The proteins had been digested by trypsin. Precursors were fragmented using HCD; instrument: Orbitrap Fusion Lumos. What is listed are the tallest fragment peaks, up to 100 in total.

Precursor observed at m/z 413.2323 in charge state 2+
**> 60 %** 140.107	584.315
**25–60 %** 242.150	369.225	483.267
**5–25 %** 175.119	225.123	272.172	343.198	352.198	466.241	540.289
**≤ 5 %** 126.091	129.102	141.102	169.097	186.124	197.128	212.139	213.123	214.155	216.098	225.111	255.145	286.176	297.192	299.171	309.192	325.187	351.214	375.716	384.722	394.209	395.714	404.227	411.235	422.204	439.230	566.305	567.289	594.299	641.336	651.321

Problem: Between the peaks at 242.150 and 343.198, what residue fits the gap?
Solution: Delta = 101.048; match: threonine (T) (residue mass 101.048).

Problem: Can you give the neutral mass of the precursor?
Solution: With 1.00728 as the proton mass, (m/z − 1.00728) × 2 = 824.450 Da.

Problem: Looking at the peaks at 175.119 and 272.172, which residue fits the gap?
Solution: A gap of 97.053 fits proline (P), residue mass 97.053.

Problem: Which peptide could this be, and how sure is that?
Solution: GK[+56.0262]TNPPR
Confidence in the match: 90%

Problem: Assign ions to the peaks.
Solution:
* 175.119 = y1
* 272.172 = y2
* 369.225 = y3
* 483.267 = y4
* 584.315 = y5
* 384.722 = y6^2
* 242.150 = b2
* 343.198 = b3
* 255.145 = y2-17
* 351.214 = y3-18
* 352.198 = y3-17
* 466.241 = y4-17
* 566.305 = y5-18
* 567.289 = y5-17
* 375.716 = y6-18^2
* 225.123 = b2-17
* 325.187 = b3-18
* 439.230 = b4-18
* 214.155 = a2
* 404.227 = parent-18^2
* 216.098 = internal TN
* 286.176 = internal K[+56.0262]T

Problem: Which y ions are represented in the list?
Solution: y1, y2, y3, y4, y5 and y6.